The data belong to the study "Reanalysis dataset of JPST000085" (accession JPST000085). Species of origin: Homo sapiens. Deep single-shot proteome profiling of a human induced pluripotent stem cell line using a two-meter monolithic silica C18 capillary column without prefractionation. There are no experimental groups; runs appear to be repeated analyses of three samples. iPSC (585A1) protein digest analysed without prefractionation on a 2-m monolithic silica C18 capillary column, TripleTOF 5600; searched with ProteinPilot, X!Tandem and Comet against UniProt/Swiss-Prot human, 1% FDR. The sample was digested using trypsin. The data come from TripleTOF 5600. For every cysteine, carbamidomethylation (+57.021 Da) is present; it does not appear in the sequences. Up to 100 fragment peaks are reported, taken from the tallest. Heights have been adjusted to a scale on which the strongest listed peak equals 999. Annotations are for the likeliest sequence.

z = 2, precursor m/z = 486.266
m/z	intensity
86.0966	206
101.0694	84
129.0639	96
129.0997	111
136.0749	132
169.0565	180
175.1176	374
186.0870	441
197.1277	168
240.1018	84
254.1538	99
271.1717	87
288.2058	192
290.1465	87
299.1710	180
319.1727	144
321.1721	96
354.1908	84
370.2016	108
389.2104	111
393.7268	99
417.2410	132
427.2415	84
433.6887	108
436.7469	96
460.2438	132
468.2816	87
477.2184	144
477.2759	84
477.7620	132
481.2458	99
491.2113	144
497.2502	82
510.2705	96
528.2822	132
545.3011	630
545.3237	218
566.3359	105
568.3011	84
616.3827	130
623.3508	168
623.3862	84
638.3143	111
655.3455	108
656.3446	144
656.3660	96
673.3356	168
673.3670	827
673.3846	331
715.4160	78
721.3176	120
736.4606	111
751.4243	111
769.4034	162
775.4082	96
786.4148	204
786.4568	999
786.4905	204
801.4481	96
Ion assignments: 175.1176 -> y1 | 288.2058 -> y2 | 417.2410 -> y3 | 545.3011 -> y4 | 673.3670 -> y5 | 786.4568 -> y6 | 393.7268 -> y6²⁺ | 186.0870 -> b2 | 299.1710 -> b3 | 528.2822 -> y4-NH3 | 655.3455 -> y5-H2O | 656.3446 -> y5-NH3 | 271.1717 -> a3 | 477.7620 -> prec-NH3²⁺ | 86.0966 -> imm L/I | 101.0694 -> imm Q
Best hit: GQLQQELR
Probability correct: 99%
PTMs: none
Calculated monoisotopic mass: 970.5196 Da
Matched intensity: 47%
Backbone bonds with an ion: 6 of 7
Organism: Homo sapiens
Measured neutral mass: 970.517 Da